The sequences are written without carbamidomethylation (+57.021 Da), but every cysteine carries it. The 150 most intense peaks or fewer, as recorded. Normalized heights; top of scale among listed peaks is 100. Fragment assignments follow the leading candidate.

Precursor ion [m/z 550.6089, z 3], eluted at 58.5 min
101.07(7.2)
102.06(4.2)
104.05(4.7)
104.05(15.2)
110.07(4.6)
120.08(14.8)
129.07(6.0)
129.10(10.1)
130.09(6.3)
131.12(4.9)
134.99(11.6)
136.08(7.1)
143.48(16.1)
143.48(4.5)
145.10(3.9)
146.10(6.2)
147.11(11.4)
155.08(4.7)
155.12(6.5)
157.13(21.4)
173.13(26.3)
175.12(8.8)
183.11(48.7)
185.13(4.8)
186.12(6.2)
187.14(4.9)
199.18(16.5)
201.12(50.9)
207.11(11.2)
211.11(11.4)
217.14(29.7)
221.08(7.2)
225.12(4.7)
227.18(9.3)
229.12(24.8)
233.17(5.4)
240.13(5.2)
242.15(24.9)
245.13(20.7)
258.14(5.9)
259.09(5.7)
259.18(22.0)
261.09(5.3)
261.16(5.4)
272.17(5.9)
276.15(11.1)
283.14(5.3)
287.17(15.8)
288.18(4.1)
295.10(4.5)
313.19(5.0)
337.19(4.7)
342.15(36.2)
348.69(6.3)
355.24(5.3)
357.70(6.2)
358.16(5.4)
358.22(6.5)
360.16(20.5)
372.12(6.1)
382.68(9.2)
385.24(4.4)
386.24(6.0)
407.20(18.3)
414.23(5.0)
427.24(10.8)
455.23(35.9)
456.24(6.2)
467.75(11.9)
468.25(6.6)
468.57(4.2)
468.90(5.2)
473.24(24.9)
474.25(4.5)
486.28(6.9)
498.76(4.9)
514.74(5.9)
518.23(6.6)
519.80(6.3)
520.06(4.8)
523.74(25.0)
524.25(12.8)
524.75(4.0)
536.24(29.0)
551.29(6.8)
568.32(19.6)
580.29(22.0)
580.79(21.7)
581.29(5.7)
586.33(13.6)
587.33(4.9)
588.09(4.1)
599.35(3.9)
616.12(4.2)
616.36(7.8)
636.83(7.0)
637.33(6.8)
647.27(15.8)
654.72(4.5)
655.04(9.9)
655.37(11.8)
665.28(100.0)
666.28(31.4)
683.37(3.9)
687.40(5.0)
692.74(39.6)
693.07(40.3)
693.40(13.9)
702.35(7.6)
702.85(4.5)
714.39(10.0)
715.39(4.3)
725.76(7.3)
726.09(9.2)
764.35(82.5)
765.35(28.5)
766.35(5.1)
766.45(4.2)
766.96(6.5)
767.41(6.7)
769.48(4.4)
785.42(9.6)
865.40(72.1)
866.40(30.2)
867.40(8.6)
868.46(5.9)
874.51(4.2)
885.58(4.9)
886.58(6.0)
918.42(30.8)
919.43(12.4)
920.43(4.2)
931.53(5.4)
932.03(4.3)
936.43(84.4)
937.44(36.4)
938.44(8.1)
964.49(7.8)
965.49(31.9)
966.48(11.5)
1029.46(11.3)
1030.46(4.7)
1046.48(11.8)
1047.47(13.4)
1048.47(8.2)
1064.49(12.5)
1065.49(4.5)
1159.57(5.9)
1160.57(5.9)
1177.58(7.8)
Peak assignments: y1 +K at 147.11 | y2 +E at 276.15 | y3 +M at 407.20 | y4 +E at 536.24 | y5 +E at 665.28 | y6 +V at 764.35 | y6++ at 382.68 | y7 +T at 865.40 | y8 +A at 936.43 | y9 +Q at 1064.49 | y10 +L at 1177.58 | b2 +EV at 229.12 | b3 +M at 360.16 | b4 +L at 473.24 | b5 +L at 586.33 | b6 +Q at 714.39 | b7 +A at 785.42 | y1-H2O at 129.10 | y1-NH3 at 130.09 | y2-H2O at 258.14 | y4-H2O at 518.23 | y5-H2O at 647.27 | y8-H2O at 918.42 | y9-H2O at 1046.48 | y9-NH3 at 1047.47 | y9-H2O++ at 523.74 | y10-H2O at 1159.57 | y10-H2O++ at 580.29 | y11-H2O++ at 636.83 | y12-H2O++ at 702.35 | b2-H2O at 211.11 | b3-H2O at 342.15 | b4-H2O at 455.23 | b5-H2O at 568.32 | b7-H2O at 767.41 | b8-H2O at 868.46 | a1 at 102.06 | a2 at 201.12 | internal LL-CO at 199.18 | internal ML-CO at 217.14 | internal LL at 227.18 | internal LQ at 242.15 | internal ML at 245.13 | internal EE at 259.09 | internal EM at 261.09 | internal LQA at 313.19 | internal LLQ at 355.24 | internal VEE at 358.16 | internal MLL at 358.22 | internal LQAT at 414.23 | internal MLLQ at 486.28 | imm Q at 101.07 | imm M at 104.05 | b4-H2O isotope at 456.24 | b4 isotope at 474.25 | y9-H2O++ isotope at 524.25 | y9-H2O++ 2nd isotope at 524.75 | y10-H2O++ isotope at 580.79 | y10-H2O++ 2nd isotope at 581.29 | b5 isotope at 587.33 | y11-H2O++ isotope at 637.33 | y5 isotope at 666.28 | y12-H2O++ isotope at 702.85 | b6 isotope at 715.39 | y6 isotope at 765.35 | y6 2nd isotope at 766.35 | y7 isotope at 866.40 | y7 2nd isotope at 867.40 | y8-H2O isotope at 919.43 | y8-H2O 2nd isotope at 920.43 | y8 isotope at 937.44 | y8 2nd isotope at 938.44 | y9-NH3 isotope at 1048.47 | y9 isotope at 1065.49 | y10-H2O isotope at 1160.57
Putative peptide: EVMLLQATVEEMEK
Conf.: very strong
Competing matches: nothing close
Mods: none
Precursor mass error: -0.2 ppm
Share of listed intensity explained: 66%
Bonds covered: 12 of 13
Protein match: Mitotic chromosome and X-chromosome-associated protein mix-1 (mix-1, Q09591)
Protein positions: 833-846
Organism: Caenorhabditis elegans

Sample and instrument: The specimen is from Caenorhabditis elegans. The protease here was trypsin. Source instrument: Orbitrap Ascend.